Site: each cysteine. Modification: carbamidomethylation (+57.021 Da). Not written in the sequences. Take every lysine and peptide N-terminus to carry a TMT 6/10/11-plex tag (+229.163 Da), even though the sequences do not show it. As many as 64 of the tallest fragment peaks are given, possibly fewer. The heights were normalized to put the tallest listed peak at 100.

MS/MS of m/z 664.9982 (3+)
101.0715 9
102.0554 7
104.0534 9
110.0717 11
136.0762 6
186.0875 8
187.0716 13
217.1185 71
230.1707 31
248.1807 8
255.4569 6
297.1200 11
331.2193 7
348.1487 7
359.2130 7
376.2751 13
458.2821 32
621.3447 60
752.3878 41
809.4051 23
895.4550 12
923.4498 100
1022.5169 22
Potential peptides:
- EVYMGNVLQAGEGQAPT (0.99)
Modified residues: only the fixed ones
Share of listed intensity explained: 89%
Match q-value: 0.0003
Source protein: Acetyl-CoA acetyltransferase, mitochondrial (acat1, Q6AZA0)
Organism: Danio rerio
Precursor neutral mass: 1991.973 Da
Peak assignments: 101.0715 is imm Q; 102.0554 is y1-18; 104.0534 is imm M; 136.0762 is imm Y; 186.0875 is internal GQ; 187.0716 is internal GE; 217.1185 is y2; 230.1707 is cleaved tag; 331.2193 is a1; 359.2130 is b1; 458.2821 is b2; 621.3447 is b3; 752.3878 is b4; 809.4051 is b5; 895.4550 is a6; 923.4498 is b6; 1022.5169 is b7

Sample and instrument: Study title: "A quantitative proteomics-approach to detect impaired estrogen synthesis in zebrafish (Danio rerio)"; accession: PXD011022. Biological source: Danio rerio. Digestion enzyme: trypsin. Mass spectrometer: Q Exactive.